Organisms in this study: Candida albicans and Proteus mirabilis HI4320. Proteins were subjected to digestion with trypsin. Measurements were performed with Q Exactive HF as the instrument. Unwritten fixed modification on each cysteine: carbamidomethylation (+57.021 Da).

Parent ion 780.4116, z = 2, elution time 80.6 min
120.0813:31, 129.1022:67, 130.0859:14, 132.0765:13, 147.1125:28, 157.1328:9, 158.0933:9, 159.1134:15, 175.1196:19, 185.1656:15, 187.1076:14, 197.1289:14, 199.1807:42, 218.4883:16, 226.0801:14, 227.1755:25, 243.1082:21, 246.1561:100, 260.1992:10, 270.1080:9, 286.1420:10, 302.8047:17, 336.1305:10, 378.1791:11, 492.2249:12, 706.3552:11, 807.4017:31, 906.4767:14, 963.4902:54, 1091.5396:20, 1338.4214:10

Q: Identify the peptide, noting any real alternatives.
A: LLNQQGVTTIMDAR
Assignment confidence: confident

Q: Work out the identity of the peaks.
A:
mz,ion
246.1561,y2
963.4902,y9
199.1807,a2
807.4017,y7
227.1755,b2
243.1082,int NQ
1091.5396,y10
175.1196,y1
906.4767,y8
492.2249,y4
706.3552,y6
158.0933,y1-17